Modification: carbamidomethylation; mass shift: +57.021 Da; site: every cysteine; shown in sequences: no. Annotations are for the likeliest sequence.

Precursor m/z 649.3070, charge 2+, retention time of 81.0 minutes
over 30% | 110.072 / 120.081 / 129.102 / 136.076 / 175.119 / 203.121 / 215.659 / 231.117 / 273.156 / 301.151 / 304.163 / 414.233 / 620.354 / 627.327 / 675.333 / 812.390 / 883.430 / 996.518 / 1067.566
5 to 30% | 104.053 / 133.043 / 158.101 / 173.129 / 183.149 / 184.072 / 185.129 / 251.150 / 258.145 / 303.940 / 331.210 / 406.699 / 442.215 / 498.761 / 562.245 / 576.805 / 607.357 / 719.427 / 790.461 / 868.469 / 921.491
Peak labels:
mz,ion
175.119,y1+
620.354,y5+
719.427,y6+
790.461,y7+
104.053,imm M
120.081,imm F
133.043,imm C(cam)
Peptide call: DTCMAVGFLQR
ID confidence: 99%
Calculated monoisotopic mass: 1296.5955 Da; Precursor mass error: +3.1 ppm; Share of listed intensity explained: 15%; Protein's organism: Mus musculus; Measured neutral mass: 1296.599 Da
Probably co-isolated: MVAGANFYIVGR, charge 2, m/z 649.34; its peaks: b2+ 231.117, y3+ 331.210, y5+ 607.357, y7+ 868.469, y10+ 1067.566

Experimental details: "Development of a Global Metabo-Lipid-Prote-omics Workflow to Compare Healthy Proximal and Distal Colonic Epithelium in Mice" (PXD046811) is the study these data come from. Source organism: Mus musculus. The proteins were cleaved with trypsin. The instrument in this experiment was Q Exactive HF-X; ions were fragmented by HCD.